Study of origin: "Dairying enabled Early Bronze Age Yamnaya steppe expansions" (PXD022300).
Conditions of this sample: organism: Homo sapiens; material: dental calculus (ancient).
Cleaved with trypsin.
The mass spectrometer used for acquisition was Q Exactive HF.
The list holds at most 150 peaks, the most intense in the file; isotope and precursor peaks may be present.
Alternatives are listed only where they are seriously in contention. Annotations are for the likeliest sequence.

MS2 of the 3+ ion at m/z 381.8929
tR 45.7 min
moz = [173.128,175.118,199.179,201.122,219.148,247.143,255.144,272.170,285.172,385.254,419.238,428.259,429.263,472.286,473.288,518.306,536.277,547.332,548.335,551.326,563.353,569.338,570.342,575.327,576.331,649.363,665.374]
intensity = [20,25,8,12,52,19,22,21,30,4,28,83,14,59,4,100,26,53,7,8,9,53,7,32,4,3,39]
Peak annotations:
175.12 → y1 +R
272.17 → y2 +P
385.25 → y3 +L
472.29 → y4 +S
569.34 → y5 +P
285.17 → y5^2+
428.26 → b4
575.33 → b5 +F
255.14 → y2-NH3
551.33 → y5-H2O
547.33 → a5
173.13 → internal SL-CO
201.12 → internal SL
429.26 → b4 isotope
473.29 → y4 isotope
548.34 → a5 isotope
570.34 → y5 isotope
576.33 → b5 isotope
Proposed peptide: RTLGFPSLPR
Chance of being right: 99%
PTMs: none; Elemental formula: C52H86N16O13; Calculated mass: 1142.6560 Da; Precursor error: +0.7 ppm; Bond coverage: 6 of 9; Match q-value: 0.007; Order not fixed by the main ion series: R1-G4